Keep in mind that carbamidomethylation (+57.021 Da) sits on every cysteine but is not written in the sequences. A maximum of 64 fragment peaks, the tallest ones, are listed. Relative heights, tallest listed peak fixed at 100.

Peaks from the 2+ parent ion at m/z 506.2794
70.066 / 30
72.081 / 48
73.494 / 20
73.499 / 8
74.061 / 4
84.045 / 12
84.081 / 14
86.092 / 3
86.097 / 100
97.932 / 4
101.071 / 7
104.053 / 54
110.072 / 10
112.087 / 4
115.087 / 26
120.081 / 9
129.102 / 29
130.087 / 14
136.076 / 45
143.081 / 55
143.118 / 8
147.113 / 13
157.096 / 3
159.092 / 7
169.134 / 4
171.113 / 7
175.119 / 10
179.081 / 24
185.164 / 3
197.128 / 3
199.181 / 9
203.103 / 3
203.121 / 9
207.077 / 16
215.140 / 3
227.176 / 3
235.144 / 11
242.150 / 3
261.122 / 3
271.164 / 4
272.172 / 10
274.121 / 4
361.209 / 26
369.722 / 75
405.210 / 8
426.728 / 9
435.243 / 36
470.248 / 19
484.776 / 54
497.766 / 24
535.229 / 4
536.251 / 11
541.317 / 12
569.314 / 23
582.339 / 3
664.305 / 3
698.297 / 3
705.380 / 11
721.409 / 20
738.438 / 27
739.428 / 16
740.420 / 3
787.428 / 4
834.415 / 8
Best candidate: [+43.0058]-VMPVNRPR
Probability: 90%
Formula: C42H74N16O11S | Calculated monoisotopic mass: 1010.5444 Da | Mass error: -0.1 ppm | Share of listed intensity explained: 46% | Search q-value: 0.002 | From protein: 60S ribosomal protein L32 (NEMVEDRAFT_v1g240738, A7RU93) | Location: 2-9 | Protein's organism: Nematostella vectensis | Precursor neutral mass: 1010.544 Da
Peak identities: 70.07 [imm P] | 72.08 [imm V] | 104.05 [imm M] | 112.09 [imm R-NH3] | 115.09 [a(1)+] | 143.08 [b(1)+] | 169.13 [int(PV-CO)] | 175.12 [y(1)+] | 197.13 [int(PV)] | 272.17 [y(2)+] | 274.12 [b(2)+] | 361.21 [y(6)-NH3++] | 369.72 [y(6)++] | 426.73 [y(7)-NH3++] | 435.24 [y(7)++] | 470.25 [b(4)+] | 497.77 [p-NH3++] | 721.41 [y(6)-NH3+] | 738.44 [y(6)+]

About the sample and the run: Taxonomy: Nematostella vectensis. Digested with trypsin. For these measurements the instrument was Q Exactive and fragmentation was done by HCD.